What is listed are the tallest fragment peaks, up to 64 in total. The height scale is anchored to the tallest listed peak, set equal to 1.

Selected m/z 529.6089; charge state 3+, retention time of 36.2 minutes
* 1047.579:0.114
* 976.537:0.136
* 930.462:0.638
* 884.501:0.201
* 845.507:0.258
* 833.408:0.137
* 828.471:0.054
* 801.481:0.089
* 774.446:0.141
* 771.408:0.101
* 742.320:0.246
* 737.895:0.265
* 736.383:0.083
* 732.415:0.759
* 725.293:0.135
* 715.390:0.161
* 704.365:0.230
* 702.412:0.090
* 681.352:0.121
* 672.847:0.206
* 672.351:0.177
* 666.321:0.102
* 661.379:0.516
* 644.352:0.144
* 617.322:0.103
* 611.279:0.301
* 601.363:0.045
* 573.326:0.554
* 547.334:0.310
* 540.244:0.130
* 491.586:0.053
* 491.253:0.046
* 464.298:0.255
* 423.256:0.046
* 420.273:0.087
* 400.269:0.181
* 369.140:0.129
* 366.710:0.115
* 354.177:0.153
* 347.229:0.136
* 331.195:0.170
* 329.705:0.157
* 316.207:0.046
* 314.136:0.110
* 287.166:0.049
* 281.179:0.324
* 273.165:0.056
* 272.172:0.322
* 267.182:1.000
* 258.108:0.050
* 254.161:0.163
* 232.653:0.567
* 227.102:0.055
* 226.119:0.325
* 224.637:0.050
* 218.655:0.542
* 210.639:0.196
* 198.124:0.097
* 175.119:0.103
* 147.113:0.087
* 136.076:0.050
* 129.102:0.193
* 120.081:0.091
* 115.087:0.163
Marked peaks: y6 at 732.415 | y5 at 661.379 | b2 at 226.119 | y2 at 272.172 | y4 at 547.334 | b6 at 611.279 | y7 at 845.507 | b7 at 742.320 | y12-NH3²⁺ at 672.847 | y3 at 400.269 | y12-H2O²⁺ at 672.351 | y5²⁺ at 331.195 | y2-H2O at 254.161 | y6-NH3 at 715.390 | b3 at 354.177 | y5-NH3 at 644.352 | y8 at 976.537 | b7-NH3 at 725.293 | b5 at 540.244 | y12²⁺ at 681.352 | y6²⁺ at 366.710 | y9 at 1047.579 | y11²⁺ at 617.322 | y1 at 175.119 | a2 at 198.124 | immonium F at 120.081 | y13-H2O²⁺ at 736.383 | y7-NH3 at 828.471 | int GEA at 258.108 | y7²⁺ at 423.256
Proposed sequence: PQQGEAMLANFKPR
How sure: 0.99
Other candidates: none close
Modifications: none; Monoisotopic mass: 1585.8035 Da; From protein: Gigaxonin (GAN, Q9H2C0); Position in protein: 256-269; Protein's organism: Homo sapiens; Observed mass: 1585.805 Da; Stretches of unproven order: P1-Q2, G4-E5

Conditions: This sample is of Homo sapiens origin. Fragmentation was carried out by HCD.